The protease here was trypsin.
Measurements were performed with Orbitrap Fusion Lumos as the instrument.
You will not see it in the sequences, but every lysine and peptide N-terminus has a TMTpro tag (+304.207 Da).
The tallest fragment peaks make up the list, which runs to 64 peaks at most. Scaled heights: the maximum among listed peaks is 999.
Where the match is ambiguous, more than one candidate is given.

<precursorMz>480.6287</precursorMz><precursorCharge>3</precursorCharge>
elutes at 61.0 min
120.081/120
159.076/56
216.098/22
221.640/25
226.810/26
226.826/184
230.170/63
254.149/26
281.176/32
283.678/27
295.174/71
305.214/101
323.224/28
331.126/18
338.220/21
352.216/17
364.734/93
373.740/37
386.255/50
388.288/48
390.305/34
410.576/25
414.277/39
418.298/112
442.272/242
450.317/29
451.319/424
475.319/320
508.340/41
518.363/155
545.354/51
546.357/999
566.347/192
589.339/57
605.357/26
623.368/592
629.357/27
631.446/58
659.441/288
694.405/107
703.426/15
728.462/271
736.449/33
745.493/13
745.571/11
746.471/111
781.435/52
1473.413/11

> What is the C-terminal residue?
Lysine, symbol K.

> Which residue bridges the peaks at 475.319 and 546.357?
The gap comes to 71.038. The residue that fits is alanine (A), residue mass 71.037.

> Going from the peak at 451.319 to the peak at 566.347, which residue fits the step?
The two peaks differ by 115.028; this matches aspartate (D), residue mass 115.027.

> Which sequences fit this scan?
LGALSAGDK, probability 99%

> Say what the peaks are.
{"451.319": "y1 +K", "566.347": "y2 +D", "283.678": "y2 2+", "623.368": "y3 +G", "694.405": "y4 +A", "781.435": "y5 +S", "418.298": "b1 +L", "475.319": "b2 +G", "546.357": "b3 +A", "659.441": "b4 +L", "746.471": "b5 +S", "605.357": "y3-H2O", "728.462": "b5-H2O", "390.305": "a1", "518.363": "a3", "631.446": "a4", "159.076": "int. SA", "216.098": "int. SAG", "331.126": "int. SAGD", "305.214": "cleaved tag"}

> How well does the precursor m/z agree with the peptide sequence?
The m/z calculates to 480.6286, so the error is +0.1 ppm.

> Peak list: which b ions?
b1, b2, b3, b4 and b5.

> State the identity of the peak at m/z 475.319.
The ion observed at m/z 475.319 is b2. It represents the first 2 residues (LG), charge 1+.

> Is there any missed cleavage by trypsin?
No.